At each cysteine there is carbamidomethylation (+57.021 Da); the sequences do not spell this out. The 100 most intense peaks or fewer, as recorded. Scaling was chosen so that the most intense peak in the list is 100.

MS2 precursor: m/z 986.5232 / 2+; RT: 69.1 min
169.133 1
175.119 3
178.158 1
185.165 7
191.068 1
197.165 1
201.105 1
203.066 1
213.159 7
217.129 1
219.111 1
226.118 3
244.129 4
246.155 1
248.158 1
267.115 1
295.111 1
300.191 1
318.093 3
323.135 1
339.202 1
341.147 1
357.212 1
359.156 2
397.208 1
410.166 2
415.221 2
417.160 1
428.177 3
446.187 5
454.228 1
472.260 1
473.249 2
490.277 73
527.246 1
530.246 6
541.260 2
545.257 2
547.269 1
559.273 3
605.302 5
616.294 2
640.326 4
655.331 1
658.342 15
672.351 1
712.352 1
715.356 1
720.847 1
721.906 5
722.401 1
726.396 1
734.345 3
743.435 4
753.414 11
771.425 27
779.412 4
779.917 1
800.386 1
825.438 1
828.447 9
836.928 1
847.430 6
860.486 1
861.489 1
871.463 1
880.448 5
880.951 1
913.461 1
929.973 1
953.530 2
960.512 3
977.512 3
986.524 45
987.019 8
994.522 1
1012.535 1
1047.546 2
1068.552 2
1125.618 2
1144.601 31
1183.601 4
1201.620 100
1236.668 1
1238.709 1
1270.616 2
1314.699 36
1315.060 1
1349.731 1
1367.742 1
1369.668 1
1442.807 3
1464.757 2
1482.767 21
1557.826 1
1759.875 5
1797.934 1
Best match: IVSDDKIGPSLLEDPFAR
Estimated probability: 99%
PTMs: none; Elemental formula: C88H142N22O29; Precursor mass error: +0.3 ppm; Intensity explained: 92%; Bonds covered: 16 of 17; Source protein: Catalase (SMACR_04557, A0A8S8ZIV8); Residues: 87-104; Organism: Sordaria macrospora; Observed mass: 1971.032 Da
Fragment matches:
y1 175.119
a2 185.165
int. SD 203.066
b2 213.159
int. FA 219.111
int. DK 244.129
y2 246.155
b3 300.191
int. SDD 318.093
int. DKI 357.212
int. DDK 359.156
b4-18 397.208
b4 415.221
int. VSDD 417.160
int. SDDK 446.187
y4-17 473.249
y4 490.277
b5 530.246
y5 605.302
b6-18 640.326
int. PSLLED 655.331
b6 658.342
y13(2+) 721.906
y6 734.345
b7-18 753.414
b7 771.425
y14(2+) 779.412
y14(2+) iso1 779.917
b8 828.447
y15(2+) 836.928
y7 847.430
y16(2+) 880.448
y16(2+) iso1 880.951
y17(2+) 929.973
y8 960.512
p-18(2+) 977.512
p(2+) 986.524
p(2+) iso1 987.019
b10-18 994.522
b10 1012.535
y9 1047.546
b11 1125.618
y10 1144.601
y11-18 1183.601
y11 1201.620
b12 1238.709
y12 1314.699
b13-18 1349.731
b13 1367.742
y13 1442.807
b14-18 1464.757
b14 1482.767
y14 1557.826
y16 1759.875
b17 1797.934

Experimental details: Material from Sordaria macrospora was analysed. Conditions of this sample: strain: R19027 (wild type); genotype: wild type; genome: PRJNA391581; material: mycelium; time: 7 days; medium: BMM liquid medium; method: trypsin digestion, pH 8. Peptides were generated by digestion with trypsin.